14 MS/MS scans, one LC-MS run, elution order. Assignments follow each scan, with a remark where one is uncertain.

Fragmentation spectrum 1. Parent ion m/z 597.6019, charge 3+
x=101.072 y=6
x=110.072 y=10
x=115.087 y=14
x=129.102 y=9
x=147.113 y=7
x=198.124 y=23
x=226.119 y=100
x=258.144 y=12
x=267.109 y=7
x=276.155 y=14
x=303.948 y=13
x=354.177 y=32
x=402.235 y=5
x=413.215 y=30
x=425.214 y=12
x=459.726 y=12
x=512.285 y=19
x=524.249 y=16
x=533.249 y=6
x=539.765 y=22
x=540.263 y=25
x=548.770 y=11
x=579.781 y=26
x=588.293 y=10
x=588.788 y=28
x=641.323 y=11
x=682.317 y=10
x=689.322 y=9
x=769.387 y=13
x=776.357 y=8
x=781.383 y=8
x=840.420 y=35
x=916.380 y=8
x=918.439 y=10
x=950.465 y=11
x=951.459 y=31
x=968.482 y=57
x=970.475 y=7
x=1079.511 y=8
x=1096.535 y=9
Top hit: SGERDDAGQVSPSSDQR
Reliability: toss-up
Fragment annotation: y6 689.32, y7 776.36, b9 916.38, Imm-Q 101.07

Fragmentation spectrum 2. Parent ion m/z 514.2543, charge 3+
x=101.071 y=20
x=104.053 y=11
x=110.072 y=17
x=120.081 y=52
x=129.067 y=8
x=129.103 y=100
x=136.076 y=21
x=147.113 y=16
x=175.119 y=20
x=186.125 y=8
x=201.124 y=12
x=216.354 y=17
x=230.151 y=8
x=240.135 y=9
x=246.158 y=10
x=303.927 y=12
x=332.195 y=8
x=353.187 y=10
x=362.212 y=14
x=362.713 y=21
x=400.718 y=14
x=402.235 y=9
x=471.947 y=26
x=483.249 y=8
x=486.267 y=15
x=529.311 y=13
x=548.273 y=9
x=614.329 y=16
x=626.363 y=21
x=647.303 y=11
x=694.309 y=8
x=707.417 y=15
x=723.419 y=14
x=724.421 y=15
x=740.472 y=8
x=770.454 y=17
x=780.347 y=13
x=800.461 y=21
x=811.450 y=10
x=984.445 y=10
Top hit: KTGQAAGFS[Dehydrated]YTDANK
Reliability: likely
Fragment annotation: y1-H2O 129.10, Imm-F 120.08, Imm-Y 136.08, Imm-Q 101.07, y1 147.11, b7 614.33, b5 486.27, y7 780.35, y13-H2O 2+ 647.30, y9 984.45, y5 548.27, b2 230.15, y3 332.20, y6-NH3 694.31

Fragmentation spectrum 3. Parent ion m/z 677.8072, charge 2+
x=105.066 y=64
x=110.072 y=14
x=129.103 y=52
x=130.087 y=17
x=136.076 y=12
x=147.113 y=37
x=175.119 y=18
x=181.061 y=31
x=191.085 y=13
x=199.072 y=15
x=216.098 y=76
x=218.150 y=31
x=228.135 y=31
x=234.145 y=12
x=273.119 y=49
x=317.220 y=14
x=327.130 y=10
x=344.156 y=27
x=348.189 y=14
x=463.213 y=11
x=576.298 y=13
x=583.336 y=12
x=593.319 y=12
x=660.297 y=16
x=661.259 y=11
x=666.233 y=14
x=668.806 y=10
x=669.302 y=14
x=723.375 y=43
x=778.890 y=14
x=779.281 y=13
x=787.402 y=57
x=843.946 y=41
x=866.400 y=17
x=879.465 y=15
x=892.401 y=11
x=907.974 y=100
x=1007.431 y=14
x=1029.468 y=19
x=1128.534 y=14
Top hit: C[Pyro-carbamidomethyl]PSSHNILDNSK
Reliability: likely
Fragment annotation: y1-H2O 129.10, y1 147.11, y1-NH3 130.09, p-NH3 2+ 669.30, b9 1007.43, b6 666.23, y3 348.19, Imm-H 110.07, y5 576.30, y2 234.15, b8 892.40, y4 463.21, p-H2O 2+ 668.81

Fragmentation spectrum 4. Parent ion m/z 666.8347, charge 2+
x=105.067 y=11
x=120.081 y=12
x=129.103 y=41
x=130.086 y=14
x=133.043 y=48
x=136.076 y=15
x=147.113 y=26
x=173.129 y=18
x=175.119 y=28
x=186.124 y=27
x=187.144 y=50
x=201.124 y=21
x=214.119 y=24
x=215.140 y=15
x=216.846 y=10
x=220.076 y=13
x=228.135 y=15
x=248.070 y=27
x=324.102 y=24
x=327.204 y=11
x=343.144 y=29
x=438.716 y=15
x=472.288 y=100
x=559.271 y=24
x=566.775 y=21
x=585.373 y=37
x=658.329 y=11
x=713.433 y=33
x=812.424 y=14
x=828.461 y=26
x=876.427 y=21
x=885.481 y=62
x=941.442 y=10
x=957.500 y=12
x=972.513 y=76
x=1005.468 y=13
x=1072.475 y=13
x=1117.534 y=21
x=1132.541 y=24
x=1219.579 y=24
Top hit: ISC[Carbamidomethyl]SGN[Deamidated]QLPTVR
Reliability: near certain
Modifications: carbamidomethylation on C3 and deamidation on N6
Error: +3.4 ppm
Fragment annotation: y4 472.29, y9 972.51, y8 885.48, Imm-C(cam) 133.04, y5 585.37, y6 713.43, b3-H2O 343.14, y1 175.12, int SC[Carbamidomethyl] 248.07, y7 828.46, y10 1132.54, y11 1219.58, y10 2+ 566.78, b2 201.12, a2 173.13, int SC[Carbamidomethyl]-CO 220.08

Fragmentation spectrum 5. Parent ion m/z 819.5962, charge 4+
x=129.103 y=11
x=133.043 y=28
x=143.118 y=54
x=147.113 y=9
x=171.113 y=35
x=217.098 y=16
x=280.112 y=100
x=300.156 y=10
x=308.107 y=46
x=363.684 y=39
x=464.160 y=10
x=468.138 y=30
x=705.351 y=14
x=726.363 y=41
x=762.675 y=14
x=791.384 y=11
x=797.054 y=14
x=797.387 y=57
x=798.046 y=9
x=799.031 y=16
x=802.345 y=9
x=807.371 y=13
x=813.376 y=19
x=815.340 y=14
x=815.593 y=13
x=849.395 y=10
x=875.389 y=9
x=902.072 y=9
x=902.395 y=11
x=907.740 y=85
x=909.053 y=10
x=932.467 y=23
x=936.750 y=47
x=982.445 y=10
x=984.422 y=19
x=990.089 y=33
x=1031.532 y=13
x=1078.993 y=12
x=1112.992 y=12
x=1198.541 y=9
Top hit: C[Carbamidomethyl]FC[Carbamidomethyl]SPNN[Deamidated]GLTC[Carbamidomethyl]HEAGC[Carbamidomethyl]PSGHVC[Carbamidomethyl]EIQAGVR
Reliability: likely
Other candidates: C[Carbamidomethyl]FC[Carbamidomethyl]SPN[Deamidated]NGLTC[Carbamidomethyl]HEAGC[Carbamidomethyl]PSGHVC[Carbamidomethyl]EIQAGVR (long shot); C[Carbamidomethyl]FC[Carbamidomethyl]SPNNGLTC[Carbamidomethyl]HEAGC[Carbamidomethyl]PSGHVC[Carbamidomethyl]EIQAGVR with an M+1 precursor (long shot)
Fragment annotation for the leading candidate: a2 280.11, y25 3+ 907.74, int GL-CO 143.12, y26 3+ 936.75, b2 308.11, int GL 171.11, y27 3+ 990.09, b3 468.14, a1 133.04, y8 932.47, y22 3+ 799.03, p-NH3 4+ 815.34, y13 2+ 705.35, y9 1031.53, p-NH3 4+ iso1 815.59, y20 2+ 1112.99, y16 2+ 849.40, y18 2+ 982.45, y24 3+ 875.39

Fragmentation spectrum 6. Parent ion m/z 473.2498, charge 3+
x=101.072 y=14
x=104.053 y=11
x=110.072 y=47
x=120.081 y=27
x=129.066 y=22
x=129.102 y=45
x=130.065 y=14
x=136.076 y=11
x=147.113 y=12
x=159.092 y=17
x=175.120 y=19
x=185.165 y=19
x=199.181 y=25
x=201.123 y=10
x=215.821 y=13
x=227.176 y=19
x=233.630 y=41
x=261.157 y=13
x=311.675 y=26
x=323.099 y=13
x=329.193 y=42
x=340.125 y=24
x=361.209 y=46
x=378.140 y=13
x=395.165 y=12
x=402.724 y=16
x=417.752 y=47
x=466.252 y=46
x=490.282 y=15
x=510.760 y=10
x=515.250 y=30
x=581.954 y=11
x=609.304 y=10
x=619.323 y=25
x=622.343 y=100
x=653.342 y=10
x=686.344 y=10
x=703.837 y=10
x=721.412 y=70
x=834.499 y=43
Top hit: AGNN[Ammonia-loss]MLLVGVHGPR
Reliability: long shot
Other candidates: AGN[Ammonia-loss]NMLLVGVHGPR (long shot)
The fragments leave the site open.
Fragment annotation for the leading candidate: y6 622.34, y7 721.41, y8 2+ 417.75, Imm-H 110.07, y7 2+ 361.21, y4 466.25, y8 834.50, y3 329.19, y4 2+ 233.63, y6 2+ 311.68, int LL-CO 199.18, b4 340.13, b2 129.07, int LL 227.18, y1 175.12, a2 101.07, b4-NH3 323.10, Imm-M 104.05

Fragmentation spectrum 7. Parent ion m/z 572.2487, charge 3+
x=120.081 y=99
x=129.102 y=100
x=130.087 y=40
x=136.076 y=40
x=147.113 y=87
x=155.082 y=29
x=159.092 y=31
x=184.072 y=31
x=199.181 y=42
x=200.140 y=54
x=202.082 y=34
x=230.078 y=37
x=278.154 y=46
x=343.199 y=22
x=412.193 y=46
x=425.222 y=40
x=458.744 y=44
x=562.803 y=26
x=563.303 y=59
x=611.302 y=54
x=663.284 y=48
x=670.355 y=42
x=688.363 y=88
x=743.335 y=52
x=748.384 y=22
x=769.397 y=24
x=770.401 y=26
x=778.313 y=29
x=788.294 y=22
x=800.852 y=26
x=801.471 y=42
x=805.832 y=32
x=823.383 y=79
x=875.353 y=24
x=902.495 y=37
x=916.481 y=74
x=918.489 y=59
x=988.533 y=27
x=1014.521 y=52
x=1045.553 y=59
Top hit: NDGNYRGDPN[Deamidated]WFMK
Reliability: very likely
Modifications: deamidation on N10
Error: +2.2 ppm
Fragment annotation: y1-H2O 129.10, Imm-F 120.08, y1 147.11, y6 823.38, y4 611.30, y12 2+ 743.34, y6 2+ 412.19, y2 278.15, y1-NH3 130.09, Imm-Y 136.08, y3 425.22, b2 230.08, a2 202.08, Imm-W 159.09, y13 2+ 800.85

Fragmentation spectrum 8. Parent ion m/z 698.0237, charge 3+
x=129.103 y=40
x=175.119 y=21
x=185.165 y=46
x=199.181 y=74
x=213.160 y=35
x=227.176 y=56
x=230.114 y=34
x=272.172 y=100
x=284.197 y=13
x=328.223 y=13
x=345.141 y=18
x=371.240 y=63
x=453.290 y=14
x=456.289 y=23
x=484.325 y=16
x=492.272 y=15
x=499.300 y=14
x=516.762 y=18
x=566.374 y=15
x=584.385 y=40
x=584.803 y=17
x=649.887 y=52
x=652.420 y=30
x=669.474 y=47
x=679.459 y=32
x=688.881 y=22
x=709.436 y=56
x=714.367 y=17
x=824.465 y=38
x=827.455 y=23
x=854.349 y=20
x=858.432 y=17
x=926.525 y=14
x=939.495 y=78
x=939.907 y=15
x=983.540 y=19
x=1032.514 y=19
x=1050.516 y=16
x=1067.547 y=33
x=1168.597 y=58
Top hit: unknown

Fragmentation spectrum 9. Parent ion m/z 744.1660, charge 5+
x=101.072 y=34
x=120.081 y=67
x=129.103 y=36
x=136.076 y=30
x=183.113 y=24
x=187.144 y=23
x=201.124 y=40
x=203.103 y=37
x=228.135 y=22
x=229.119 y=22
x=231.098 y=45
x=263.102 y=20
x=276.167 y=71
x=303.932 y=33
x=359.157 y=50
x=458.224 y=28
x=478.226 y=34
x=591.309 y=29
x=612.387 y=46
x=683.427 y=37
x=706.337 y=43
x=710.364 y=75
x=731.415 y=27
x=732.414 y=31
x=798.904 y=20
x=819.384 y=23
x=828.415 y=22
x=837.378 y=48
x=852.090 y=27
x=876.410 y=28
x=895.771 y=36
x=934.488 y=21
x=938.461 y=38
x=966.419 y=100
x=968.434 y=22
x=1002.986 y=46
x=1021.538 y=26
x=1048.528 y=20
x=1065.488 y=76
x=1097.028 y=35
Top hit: HVKLGPTEMWRTEQ[Deamidated]VTFGGPTAQVVEMDLSDTR
Reliability: long shot
Other candidates: HVKLGPTEMWRTEQVTFGGPTAQ[Deamidated]VVEMDLSDTR (long shot); HVKLGPTEMWRTEQVTFGGPTAQVVEMDLSDTR with an M+1 precursor (long shot)
The 1 Da shift has two readings: isotope or deamidation.
Fragment annotation for the leading candidate: y8 966.42, y9 1065.49, b12-NH3 2+ 710.36, y2 276.17, Imm-F 120.08, y7 837.38, y19-H2O 2+ 1002.99, y6 706.34, y4 478.23, Imm-Q 101.07, y5 591.31

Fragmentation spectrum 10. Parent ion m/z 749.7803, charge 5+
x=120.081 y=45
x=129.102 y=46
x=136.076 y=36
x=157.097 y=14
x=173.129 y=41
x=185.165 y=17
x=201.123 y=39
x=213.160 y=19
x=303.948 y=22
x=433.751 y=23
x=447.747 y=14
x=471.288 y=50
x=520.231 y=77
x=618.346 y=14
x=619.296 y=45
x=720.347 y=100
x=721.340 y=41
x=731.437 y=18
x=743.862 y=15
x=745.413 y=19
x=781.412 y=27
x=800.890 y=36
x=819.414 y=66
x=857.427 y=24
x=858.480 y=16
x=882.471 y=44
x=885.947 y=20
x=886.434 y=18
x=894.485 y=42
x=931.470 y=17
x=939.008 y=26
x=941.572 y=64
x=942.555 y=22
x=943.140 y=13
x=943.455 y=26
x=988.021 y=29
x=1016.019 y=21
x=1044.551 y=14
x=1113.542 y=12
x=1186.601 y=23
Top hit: DLKHGMVIPSMYNNLGLFINHYPNGVVTVNC[Carbamidomethyl]AR with an M+1 precursor
Reliability: toss-up
Other candidates: DLKHGMVIPSMYNNLGLFIN[Deamidated]HYPNGVVTVNC[Carbamidomethyl]AR (long shot); DLKHGMVIPSMYN[Deamidated]NLGLFINHYPNGVVTVNC[Carbamidomethyl]AR (long shot); DLKHGMVIPSMYNN[Deamidated]LGLFINHYPNGVVTVNC[Carbamidomethyl]AR (long shot)
The 1 Da shift has two readings: isotope or deamidation.
Fragment annotation for the leading candidate: y6 720.35, y4 520.23, y7 819.41, int GV-CO 129.10, Imm-F 120.08, y5 619.30, b8 894.49, a2 201.12, Imm-Y 136.08, b14 2+ 800.89, b7 781.41, b15 2+ 857.43, y11 1186.60, b18 2+ 1016.02, b16 2+ 885.95, int VI 213.16, int VI-CO 185.17, b13 2+ 743.86, int GV 157.10, b8 2+ 447.75

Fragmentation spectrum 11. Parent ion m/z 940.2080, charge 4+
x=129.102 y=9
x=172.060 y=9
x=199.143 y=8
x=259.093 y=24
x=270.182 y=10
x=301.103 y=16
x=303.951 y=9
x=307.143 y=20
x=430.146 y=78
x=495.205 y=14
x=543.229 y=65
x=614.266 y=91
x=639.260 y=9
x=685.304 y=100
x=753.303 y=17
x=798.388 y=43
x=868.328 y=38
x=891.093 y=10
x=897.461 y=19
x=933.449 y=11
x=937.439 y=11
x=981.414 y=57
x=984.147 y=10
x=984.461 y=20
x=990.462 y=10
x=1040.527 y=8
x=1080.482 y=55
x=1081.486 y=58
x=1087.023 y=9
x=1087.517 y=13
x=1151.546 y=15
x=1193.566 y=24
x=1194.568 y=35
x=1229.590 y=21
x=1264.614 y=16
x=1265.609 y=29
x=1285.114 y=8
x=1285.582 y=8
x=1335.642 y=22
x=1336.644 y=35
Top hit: VVALC[Carbamidomethyl]AGSGGSVLQGVEADLYLTGEMSHHDVLDAASK with an M+1 precursor
Reliability: long shot
Other candidates: VVALC[Carbamidomethyl]AGSGGSVLQ[Deamidated]GVEADLYLTGEMSHHDVLDAASK (long shot)
The 1 Da shift has two readings: isotope or deamidation.
Fragment annotation for the leading candidate: y23 2+ 1229.59, y21 2+ 1151.55, y20 2+ iso1 1087.52, y17 2+ 937.44, y26 3+ 933.45, b3 270.18, y1-H2O 129.10, y20 2+ 1087.02, b12-H2O 1040.53, y24-NH3 2+ 1285.11, b2 199.14

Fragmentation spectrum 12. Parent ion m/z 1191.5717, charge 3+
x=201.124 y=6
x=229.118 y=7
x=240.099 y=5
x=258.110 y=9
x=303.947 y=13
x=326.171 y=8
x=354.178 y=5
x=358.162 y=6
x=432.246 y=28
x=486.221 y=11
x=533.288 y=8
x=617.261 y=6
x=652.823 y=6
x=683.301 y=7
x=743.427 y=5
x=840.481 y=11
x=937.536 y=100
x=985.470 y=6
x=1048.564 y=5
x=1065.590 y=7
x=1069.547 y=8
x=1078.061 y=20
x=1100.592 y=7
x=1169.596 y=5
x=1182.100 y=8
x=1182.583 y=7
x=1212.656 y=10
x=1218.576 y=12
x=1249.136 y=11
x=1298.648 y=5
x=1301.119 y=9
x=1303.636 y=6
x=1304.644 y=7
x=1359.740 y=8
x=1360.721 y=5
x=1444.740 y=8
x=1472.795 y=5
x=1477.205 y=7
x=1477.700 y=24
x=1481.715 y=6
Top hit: DIEQMPQQPTYVQALFDFDPQ[Deamidated]EDGELGFRR with an M+2 precursor
Reliability: long shot
Other candidates: DIEQMPQQPTYVQ[Deamidated]ALFDFDPQEDGELGFRR with an M+2 precursor (long shot); DIEQMPQQPTYVQALFDFDPQEDGELGFRR with an M+3 precursor (long shot)
The 1 Da shift has two readings: isotope or deamidation.
Fragment annotation for the leading candidate: y25 2+ 1477.70, b4 486.22, y22 2+ 1301.12, b2 229.12, a2 201.12, b3 358.16, b5 617.26, y11 2+ 652.82

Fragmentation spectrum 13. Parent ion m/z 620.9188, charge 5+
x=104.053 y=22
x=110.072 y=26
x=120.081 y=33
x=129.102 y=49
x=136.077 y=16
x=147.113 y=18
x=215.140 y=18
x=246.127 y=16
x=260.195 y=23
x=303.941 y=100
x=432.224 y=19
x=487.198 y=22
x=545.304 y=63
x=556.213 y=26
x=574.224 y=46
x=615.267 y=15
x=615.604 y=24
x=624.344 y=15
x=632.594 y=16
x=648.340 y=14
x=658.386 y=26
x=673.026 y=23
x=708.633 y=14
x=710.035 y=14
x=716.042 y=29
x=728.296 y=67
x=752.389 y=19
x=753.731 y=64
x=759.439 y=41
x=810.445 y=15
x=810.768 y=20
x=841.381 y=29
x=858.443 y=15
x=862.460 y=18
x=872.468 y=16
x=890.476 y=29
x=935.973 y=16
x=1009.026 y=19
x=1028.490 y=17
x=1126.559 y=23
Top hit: HEYGSPGILEFFHHQLKDIVEYAELK with an M+1 precursor
Reliability: very likely
Modifications: none
Fragment annotation: b7 728.30, y18 3+ 753.73, y1-H2O 129.10, b5 574.22, Imm-F 120.08, y17 3+ 716.04, b8 841.38, Imm-H 110.07, b5-H2O 556.21, y2 260.20, y16 3+ 673.03, b4 487.20, y6 752.39, y16 2+ 1009.03, y1 147.11, Imm-Y 136.08, y20 3+ 810.45

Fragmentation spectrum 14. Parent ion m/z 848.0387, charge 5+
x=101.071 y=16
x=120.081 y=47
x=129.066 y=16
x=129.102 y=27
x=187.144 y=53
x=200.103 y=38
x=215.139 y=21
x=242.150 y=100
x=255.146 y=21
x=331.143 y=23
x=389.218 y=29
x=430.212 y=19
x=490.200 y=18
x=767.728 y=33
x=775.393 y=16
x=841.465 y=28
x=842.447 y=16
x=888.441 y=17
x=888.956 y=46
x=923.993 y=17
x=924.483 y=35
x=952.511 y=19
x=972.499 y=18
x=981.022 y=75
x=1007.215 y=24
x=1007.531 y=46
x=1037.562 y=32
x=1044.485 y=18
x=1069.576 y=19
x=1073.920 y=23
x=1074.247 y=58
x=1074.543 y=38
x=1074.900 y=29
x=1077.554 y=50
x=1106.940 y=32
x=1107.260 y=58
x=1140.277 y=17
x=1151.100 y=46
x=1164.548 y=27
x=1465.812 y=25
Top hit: no confident match

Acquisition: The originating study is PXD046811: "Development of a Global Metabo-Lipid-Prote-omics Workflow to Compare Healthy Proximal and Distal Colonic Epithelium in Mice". The sample was taken from Mus musculus. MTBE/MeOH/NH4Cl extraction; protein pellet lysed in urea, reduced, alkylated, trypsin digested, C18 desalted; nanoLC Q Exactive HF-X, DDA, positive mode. enzyme=trypsin. Instrument: Q Exactive HF-X; fragmentation: HCD.